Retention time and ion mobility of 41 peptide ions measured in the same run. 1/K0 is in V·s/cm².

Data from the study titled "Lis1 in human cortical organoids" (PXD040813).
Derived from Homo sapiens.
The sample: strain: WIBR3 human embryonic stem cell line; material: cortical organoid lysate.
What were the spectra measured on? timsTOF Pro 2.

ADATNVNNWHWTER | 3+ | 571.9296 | 37.5 min | 0.796
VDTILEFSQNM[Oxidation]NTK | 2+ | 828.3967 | 47.6 min | 1.013
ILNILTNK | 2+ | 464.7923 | 42.1 min | 0.789
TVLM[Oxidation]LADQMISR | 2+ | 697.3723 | 61.4 min | 0.970
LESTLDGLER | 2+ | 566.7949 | 43.8 min | 0.842
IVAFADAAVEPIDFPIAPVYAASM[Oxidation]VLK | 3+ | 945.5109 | 103.9 min | 1.120
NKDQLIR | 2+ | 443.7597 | 5.2 min | 0.764
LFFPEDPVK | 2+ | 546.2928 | 55.0 min | 0.827
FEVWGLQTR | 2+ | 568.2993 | 55.6 min | 0.856
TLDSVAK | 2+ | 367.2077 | 8.2 min | 0.702
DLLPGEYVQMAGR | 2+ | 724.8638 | 57.9 min | 0.960
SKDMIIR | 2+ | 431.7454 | 10.3 min | 0.757
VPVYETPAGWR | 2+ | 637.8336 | 43.8 min | 0.913
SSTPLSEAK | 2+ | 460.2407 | 9.7 min | 0.780
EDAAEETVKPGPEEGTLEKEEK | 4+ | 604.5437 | 25.3 min | 0.896
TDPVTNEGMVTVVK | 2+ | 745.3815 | 41.9 min | 0.955
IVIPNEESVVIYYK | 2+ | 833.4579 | 61.9 min | 1.064
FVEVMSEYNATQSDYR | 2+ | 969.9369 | 49.3 min | 1.070
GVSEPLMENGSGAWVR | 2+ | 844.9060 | 50.7 min | 1.031
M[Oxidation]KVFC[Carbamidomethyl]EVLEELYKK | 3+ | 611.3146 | 62.9 min | 0.845
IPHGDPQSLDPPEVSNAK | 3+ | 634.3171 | 33.6 min | 0.859
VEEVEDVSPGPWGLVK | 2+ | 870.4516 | 60.9 min | 1.064
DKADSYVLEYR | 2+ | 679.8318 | 33.0 min | 0.928
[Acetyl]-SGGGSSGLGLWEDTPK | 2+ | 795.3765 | 53.3 min | 1.003
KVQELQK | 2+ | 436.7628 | 2.8 min | 0.750
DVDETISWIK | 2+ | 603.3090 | 57.5 min | 0.860
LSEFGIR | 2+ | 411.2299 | 31.7 min | 0.720
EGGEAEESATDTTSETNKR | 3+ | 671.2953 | 9.2 min | 0.856
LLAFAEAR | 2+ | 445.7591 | 37.5 min | 0.792
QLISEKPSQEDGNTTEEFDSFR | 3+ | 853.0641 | 46.3 min | 0.918
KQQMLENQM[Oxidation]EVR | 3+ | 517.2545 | 12.0 min | 0.801
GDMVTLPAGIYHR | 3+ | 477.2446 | 47.6 min | 0.753
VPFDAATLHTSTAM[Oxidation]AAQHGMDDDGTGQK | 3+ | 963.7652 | 40.0 min | 1.030
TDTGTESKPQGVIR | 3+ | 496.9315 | 11.7 min | 0.791
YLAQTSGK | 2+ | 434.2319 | 6.0 min | 0.768
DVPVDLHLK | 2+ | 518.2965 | 40.2 min | 0.843
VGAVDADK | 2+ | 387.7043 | 4.3 min | 0.710
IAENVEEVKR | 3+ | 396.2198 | 12.9 min | 0.704
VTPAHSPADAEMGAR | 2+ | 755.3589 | 15.4 min | 0.962
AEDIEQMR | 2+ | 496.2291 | 16.5 min | 0.805
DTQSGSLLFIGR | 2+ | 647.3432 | 57.2 min | 0.917